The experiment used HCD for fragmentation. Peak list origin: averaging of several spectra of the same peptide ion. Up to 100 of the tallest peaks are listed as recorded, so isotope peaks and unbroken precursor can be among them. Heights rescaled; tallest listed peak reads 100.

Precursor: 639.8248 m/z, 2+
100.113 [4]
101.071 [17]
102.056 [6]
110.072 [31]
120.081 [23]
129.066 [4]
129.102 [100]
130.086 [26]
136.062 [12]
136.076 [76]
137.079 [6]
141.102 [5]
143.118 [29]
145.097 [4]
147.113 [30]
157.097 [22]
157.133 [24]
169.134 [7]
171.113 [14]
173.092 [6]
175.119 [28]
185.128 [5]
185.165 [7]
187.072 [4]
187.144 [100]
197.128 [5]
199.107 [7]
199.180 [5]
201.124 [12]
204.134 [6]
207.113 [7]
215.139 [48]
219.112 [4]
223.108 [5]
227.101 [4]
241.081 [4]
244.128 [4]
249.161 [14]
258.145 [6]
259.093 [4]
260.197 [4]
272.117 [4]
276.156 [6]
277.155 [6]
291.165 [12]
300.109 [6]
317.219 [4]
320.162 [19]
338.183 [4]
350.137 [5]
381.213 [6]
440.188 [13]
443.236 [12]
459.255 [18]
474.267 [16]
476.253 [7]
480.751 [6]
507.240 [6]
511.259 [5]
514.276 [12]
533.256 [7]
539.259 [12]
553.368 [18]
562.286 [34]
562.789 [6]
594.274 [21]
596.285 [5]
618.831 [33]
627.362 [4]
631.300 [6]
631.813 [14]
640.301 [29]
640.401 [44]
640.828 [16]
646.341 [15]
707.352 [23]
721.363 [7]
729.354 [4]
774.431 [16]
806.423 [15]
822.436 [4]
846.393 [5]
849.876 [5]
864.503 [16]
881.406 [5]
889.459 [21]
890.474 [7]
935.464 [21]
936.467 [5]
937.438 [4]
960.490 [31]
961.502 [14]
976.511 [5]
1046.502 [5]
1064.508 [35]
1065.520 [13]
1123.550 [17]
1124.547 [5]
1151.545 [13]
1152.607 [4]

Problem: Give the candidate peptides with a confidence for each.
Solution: TLEEVLSSSGEK
Probability correct: 0.99

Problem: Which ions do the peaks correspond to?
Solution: 147.113 -> y1; 276.156 -> y2; 507.240 -> y5; 594.274 -> y6; 707.352 -> y7; 806.423 -> y8; 935.464 -> y9; 1064.508 -> y10; 215.139 -> b2; 129.102 -> y1-18; 130.086 -> y1-17; 258.145 -> y2-18; 1046.502 -> y10-18; 197.128 -> b2-18; 187.144 -> a2; 631.300 -> parent-17^2; 102.056 -> imm. E; 936.467 -> y9 M+1; 1065.520 -> y10 M+1

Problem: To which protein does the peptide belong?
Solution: Uncharacterized protein YqjD (yqjD, P64581), residues 20 to 31.

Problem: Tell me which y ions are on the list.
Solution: y1, y2, y5, y6, y7, y8, y9 and y10.

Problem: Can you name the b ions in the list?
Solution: b2.